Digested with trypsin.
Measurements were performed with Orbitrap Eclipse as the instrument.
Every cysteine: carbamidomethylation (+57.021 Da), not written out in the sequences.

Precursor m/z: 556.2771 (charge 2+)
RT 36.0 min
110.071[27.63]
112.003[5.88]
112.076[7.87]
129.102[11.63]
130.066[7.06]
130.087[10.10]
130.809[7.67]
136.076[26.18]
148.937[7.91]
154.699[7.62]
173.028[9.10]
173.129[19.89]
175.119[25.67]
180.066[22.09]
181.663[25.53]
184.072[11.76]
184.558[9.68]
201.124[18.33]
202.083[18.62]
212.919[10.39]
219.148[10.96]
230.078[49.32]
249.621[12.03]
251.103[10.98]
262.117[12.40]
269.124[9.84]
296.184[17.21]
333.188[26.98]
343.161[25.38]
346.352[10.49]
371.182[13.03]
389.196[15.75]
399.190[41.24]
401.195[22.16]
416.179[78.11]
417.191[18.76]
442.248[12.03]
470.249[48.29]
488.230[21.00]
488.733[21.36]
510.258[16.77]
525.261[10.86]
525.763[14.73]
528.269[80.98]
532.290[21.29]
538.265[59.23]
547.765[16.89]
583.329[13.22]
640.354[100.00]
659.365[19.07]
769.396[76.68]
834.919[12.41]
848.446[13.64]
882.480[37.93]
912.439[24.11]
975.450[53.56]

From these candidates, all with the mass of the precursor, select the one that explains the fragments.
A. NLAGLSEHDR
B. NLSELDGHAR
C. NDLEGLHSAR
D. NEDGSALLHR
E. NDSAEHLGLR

It's C: NDLEGLHSAR.

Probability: 0.99
Peak annotations:
- 640.35: y6
- 769.40: y7
- 230.08: b2
- 470.25: y4
- 882.48: y8
- 110.07: imm(H)
- 333.19: y3
- 175.12: y1
- 343.16: b3
- 202.08: a2
- 547.77: precursor-NH3^2
- 583.33: y5